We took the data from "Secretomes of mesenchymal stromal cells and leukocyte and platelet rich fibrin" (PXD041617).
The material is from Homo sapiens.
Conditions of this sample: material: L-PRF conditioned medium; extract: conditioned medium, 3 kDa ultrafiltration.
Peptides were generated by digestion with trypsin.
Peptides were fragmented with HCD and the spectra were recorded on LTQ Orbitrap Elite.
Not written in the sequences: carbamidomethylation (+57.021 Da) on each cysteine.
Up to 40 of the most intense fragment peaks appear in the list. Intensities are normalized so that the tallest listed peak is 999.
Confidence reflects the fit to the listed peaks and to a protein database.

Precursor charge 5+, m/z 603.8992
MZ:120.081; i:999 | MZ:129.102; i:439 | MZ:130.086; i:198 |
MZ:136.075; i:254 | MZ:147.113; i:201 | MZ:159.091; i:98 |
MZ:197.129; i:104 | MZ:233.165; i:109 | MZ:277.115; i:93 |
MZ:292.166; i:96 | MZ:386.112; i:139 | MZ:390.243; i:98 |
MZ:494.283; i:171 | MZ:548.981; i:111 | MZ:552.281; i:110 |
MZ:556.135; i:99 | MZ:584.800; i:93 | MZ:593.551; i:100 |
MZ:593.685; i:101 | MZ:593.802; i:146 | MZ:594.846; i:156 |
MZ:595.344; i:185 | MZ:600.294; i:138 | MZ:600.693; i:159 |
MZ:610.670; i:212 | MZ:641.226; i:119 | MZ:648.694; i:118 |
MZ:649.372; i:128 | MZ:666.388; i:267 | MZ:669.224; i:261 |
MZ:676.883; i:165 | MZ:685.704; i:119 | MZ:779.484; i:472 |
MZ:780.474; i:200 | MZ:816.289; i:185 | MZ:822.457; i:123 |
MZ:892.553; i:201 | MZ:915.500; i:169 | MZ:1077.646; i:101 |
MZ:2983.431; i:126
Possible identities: {"QNCELFEQLGEYKFQNALLVRYTK, carrying an aluminium ion in place of three protons (+23.958 Da) at an undetermined site": "toss-up"}
Peak assignments:
- immonium F, 120.081
- y6, 779.484
- y1-H2O, 129.102
- y5, 666.388
- b5, 669.224
- immonium Y, 136.075
- y15(3+), 610.670
- y1, 147.113
- y7, 892.553
- y1-NH3, 130.086
- y10-NH3(2+)+i, 595.344
- b6, 816.289
- y15(2+), 915.500
- y11(2+), 676.883
- y10-NH3(2+), 594.846
- b3-NH3, 386.112
- precursor-H2O(5+), 600.294
- y5-NH3, 649.372
- y13(2+), 822.457
- a5, 641.226
- y9, 1077.646
- b4, 556.135
- y6(2+), 390.243
- internal-YK, 292.166
- internal-FE, 277.115